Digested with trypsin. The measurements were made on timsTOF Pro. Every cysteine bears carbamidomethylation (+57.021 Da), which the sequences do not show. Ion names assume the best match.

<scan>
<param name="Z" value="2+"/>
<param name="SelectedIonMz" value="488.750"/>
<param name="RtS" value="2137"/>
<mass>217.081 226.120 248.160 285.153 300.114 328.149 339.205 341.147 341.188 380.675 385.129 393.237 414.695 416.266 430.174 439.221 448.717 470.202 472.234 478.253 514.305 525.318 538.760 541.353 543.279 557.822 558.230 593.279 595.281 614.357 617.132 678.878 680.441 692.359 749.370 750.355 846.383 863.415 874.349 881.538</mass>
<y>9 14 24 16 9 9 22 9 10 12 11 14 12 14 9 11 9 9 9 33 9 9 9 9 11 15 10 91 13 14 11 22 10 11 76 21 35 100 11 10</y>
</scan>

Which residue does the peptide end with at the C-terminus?
Lysine, K.

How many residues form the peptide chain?
9 amino acid residues.

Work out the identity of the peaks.
y2 +TK at 248.160; y4 +TE at 478.253; y5 +D at 593.279; y6 +V at 692.359; y7 +G at 749.370; y8 +N at 863.415; b3 +LNG at 285.153; y8-17 at 846.383; internal DT at 217.081

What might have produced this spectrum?
LNGVDTETK (0.99)

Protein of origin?
TonB-dependent outer membrane receptor (CCNA_01738, A0A0H3C848), residues 628 to 636.

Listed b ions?
b3.

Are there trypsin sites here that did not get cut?
No, none.